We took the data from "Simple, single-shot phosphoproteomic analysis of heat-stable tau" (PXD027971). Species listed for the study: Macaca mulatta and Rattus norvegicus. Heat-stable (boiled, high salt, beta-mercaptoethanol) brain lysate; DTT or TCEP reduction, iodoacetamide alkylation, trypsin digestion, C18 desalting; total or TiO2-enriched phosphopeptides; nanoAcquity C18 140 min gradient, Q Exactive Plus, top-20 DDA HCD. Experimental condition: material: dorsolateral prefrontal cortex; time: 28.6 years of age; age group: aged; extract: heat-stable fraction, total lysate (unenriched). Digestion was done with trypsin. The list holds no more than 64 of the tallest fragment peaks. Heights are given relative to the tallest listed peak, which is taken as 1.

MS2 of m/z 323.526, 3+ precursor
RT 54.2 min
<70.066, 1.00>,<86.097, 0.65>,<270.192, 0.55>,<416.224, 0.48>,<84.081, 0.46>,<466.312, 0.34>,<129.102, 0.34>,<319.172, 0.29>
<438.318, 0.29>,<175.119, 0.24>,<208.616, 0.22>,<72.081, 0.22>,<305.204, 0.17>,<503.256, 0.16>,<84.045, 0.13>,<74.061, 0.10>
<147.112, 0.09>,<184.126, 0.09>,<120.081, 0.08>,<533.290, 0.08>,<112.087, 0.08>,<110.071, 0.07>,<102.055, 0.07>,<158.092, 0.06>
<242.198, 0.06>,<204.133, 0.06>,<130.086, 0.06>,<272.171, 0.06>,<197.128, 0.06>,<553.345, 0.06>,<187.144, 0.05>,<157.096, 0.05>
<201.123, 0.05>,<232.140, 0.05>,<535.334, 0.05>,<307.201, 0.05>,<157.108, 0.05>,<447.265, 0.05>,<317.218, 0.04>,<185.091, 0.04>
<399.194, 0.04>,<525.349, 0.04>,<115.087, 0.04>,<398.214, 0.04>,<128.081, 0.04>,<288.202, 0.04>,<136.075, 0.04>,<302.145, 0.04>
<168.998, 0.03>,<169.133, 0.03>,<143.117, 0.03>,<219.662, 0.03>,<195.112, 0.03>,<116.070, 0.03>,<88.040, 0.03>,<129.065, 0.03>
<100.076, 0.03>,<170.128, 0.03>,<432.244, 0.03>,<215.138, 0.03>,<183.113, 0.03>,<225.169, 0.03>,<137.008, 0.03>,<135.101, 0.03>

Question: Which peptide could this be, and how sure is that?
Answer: RLPVSPSGR (0.99)

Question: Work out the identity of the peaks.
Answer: 70.066 P immonium; 72.081 V immonium; 86.097 L/I immonium; 112.087 R-NH3 immonium; 157.096 int. SP-CO; 157.108 y1-H2O; 158.092 y1-NH3; 169.133 int. PV-CO; 175.119 y1; 184.126 b3++; 185.091 int. SP; 197.128 int. PV; 208.616 y4++; 232.140 y2; 242.198 a2; 270.192 b2; 302.145 y3-NH3; 319.172 y3; 398.214 y4-H2O; 399.194 y4-NH3; 416.224 y4; 438.318 a4; 466.312 b4; 503.256 y5; 525.349 a5; 535.334 b5-H2O; 553.345 b5

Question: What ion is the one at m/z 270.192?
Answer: The peak at m/z 270.192 belongs to b2, i.e. the first 2 residues (RL), charge 1+.

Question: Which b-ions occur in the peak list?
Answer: b2, b3, b4 and b5.

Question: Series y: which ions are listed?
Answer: y1, y2, y3, y4 and y5.